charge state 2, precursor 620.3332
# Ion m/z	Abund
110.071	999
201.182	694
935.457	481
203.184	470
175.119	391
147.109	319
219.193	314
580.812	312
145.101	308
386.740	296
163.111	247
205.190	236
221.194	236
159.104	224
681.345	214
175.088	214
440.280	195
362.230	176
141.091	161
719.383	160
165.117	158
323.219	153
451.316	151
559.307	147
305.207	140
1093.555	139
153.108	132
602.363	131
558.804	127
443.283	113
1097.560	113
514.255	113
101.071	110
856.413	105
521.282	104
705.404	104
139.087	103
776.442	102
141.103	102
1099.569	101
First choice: [+304.2054]-SELAAW[+15.9949]SR [possible]
Observed mass: 1238.652 Da
Fragment annotation: 175.119 y1+ | 521.282 b2+ | 705.404 b4+ | 719.383 y6+ | 776.442 b5+

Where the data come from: Source species: Capra hircus. Sample conditions: strain: Anhui white goat; material: ovary; itraq mix: prepubertal and pubertal ovaries. Proteins were digested with trypsin. Instrument: Q Exactive HF.